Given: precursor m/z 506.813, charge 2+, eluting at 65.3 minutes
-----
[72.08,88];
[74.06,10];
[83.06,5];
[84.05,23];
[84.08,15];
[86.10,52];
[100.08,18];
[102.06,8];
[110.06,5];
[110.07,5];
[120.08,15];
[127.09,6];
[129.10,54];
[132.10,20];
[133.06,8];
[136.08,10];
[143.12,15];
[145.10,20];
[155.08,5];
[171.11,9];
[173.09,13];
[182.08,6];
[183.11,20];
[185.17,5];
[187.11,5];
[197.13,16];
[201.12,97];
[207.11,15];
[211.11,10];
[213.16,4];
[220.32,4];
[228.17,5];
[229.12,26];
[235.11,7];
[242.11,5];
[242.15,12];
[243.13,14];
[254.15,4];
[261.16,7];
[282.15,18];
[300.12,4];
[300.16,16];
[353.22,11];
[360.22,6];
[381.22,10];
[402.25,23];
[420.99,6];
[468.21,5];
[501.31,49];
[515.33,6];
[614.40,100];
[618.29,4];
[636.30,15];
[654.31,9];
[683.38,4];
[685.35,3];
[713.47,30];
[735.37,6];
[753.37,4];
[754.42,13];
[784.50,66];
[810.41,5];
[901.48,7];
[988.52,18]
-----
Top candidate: EVAVLVQRV
Estimated probability: 99%
Mods: none; Explained intensity: 60%; Cleavages seen: 5 of 8; Measured neutral mass: 1011.611 Da
Interpreted peaks:
* 614.40 = y5
* 201.12 = a2
* 72.08 = V immonium
* 784.50 = y7
* 86.10 = L/I immonium
* 501.31 = y4
* 713.47 = y6
* 229.12 = b2
* 84.05 = E-H2O immonium
* 402.25 = y3
* 282.15 = b3-H2O
* 100.08 = y1-H2O
* 300.16 = b3
* 143.12 = internal VA-CO
* 381.22 = b4-H2O
* 211.11 = b2-H2O
* 171.11 = internal VA
* 102.06 = a1
* 185.17 = internal VL-CO
* 213.16 = internal VL

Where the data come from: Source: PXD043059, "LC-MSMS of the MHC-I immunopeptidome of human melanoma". Sample origin: Homo sapiens. Sample details: extract: MHC class I immunoprecipitated peptides. The peptides went into the measurement without being digested by a protease. Recorded on orbitrap.